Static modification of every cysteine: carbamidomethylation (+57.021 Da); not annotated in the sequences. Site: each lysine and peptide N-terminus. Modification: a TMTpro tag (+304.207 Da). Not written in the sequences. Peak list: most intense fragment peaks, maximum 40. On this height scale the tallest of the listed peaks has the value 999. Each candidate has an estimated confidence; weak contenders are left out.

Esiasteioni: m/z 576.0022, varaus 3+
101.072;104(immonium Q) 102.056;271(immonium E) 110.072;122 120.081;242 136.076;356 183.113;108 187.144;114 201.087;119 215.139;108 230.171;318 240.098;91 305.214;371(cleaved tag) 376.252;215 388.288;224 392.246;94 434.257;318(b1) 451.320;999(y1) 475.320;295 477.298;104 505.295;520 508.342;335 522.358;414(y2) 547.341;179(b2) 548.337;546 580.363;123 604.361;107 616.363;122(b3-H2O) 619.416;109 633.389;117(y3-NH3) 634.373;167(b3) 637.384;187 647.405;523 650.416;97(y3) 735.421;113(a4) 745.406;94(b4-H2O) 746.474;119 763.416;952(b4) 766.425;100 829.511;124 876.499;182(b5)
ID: ELSEIAEQAK
Estimated confidence: firm
Elemental formula: C63[13C]14H130N14[15N]4O25
Calculated monoisotopic mass: 1724.9806 Da
Error: +2.4 ppm
Bond coverage: 8 of 9
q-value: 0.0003
Observed mass: 1724.985 Da

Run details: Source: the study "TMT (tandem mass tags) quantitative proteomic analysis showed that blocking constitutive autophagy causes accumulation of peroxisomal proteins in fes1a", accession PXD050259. Material from Arabidopsis thaliana was analysed. Sample conditions: material: seedlings; medium: MS solid medium. The digest was prepared with trypsin. Instrument: Q Exactive HF, HCD.